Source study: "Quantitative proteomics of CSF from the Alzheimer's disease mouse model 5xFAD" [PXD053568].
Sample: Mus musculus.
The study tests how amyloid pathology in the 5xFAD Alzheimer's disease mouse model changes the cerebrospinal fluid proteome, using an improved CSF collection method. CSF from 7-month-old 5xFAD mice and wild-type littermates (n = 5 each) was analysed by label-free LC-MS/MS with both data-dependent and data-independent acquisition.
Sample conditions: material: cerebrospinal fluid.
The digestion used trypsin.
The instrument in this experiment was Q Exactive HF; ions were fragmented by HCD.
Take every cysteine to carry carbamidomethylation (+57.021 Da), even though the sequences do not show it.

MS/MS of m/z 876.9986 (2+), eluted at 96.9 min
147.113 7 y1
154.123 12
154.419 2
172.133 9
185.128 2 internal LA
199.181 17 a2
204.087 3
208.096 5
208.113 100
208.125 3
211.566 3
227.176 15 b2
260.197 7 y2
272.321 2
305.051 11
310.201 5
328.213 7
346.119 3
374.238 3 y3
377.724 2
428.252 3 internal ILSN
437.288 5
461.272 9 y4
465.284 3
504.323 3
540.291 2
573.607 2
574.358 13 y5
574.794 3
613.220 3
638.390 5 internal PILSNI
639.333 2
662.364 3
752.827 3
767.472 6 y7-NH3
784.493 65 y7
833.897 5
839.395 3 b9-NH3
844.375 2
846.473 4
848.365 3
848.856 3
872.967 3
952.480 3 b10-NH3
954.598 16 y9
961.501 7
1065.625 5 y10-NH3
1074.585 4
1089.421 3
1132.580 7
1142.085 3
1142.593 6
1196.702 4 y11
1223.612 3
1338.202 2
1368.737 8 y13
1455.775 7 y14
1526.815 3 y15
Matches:
- ILASGDNQGIPILSNIK (confidence 99%)
Theoretical neutral mass: 1751.9781 Da; Mass error: +2.6 ppm; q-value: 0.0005; Protein: Phosphatidylcholine-sterol acyltransferase (Lcat, P16301); Precursor neutral mass: 1751.983 Da